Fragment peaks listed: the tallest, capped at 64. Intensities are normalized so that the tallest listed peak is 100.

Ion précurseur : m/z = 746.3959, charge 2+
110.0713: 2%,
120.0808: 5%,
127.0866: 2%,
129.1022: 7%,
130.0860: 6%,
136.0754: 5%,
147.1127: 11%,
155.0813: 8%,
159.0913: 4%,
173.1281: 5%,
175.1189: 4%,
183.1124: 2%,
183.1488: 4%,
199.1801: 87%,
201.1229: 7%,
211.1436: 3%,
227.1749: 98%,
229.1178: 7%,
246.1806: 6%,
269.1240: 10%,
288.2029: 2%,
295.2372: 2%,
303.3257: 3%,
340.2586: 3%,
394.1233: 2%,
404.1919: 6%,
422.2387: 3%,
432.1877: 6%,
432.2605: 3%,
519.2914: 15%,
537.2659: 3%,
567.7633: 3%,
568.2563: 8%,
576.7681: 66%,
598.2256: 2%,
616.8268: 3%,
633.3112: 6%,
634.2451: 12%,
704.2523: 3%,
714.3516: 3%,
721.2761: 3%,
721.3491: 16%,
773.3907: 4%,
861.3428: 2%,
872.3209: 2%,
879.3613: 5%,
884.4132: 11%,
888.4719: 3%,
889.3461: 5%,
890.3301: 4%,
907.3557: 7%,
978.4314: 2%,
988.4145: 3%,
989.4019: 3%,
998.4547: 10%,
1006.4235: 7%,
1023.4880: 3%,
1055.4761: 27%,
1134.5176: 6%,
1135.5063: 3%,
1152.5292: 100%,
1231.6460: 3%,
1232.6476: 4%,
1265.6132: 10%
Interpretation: LIIPGNYSDSWVK
Confidence in the match: 99%
Alternatives: nothing close
Formula: C70H106N16O20
Calculated mass: 1490.7769 Da
Bonds covered: 10 of 12
Neutral mass: 1490.777 Da
Ions assigned:
- 127.0866: int PG-CO
- 129.1022: y1-H2O
- 130.0860: y1-NH3
- 136.0754: immonium Y
- 147.1127: y1
- 155.0813: int PG
- 159.0913: immonium W
- 183.1488: int IP-CO
- 199.1801: a2
- 211.1436: int IP
- 227.1749: b2
- 246.1806: y2
- 269.1240: int PGN
- 340.2586: b3
- 432.1877: int PGNY
- 432.2605: y3
- 519.2914: y4
- 567.7633: y10-H2O^2
- 568.2563: y10-NH3^2
- 576.7681: y10^2
- 633.3112: y11^2
- 634.2451: int PGNYSD
- 721.3491: y6
- 884.4132: y7
- 998.4547: y8
- 1055.4761: y9
- 1134.5176: y10-H2O
- 1135.5063: y10-NH3
- 1152.5292: y10
- 1265.6132: y11

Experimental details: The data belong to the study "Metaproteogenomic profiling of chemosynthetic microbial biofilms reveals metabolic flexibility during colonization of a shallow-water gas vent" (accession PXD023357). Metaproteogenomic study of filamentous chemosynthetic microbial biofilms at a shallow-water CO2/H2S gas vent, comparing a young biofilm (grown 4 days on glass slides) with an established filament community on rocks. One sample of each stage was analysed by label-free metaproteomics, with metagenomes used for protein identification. Sample conditions: organism: microbial mat metagenome (Epsilon- and Gammaproteobacteria); material: filamentous microbial biofilm; setting: shallow-water marine gas vent, about 3 m depth; extract: total protein, Laemmli buffer and urea, in-gel trypsin digest; method: label-free nanoLC-MS/MS, C18, Q Exactive HF, data-dependent acquisition. Cleaved with trypsin.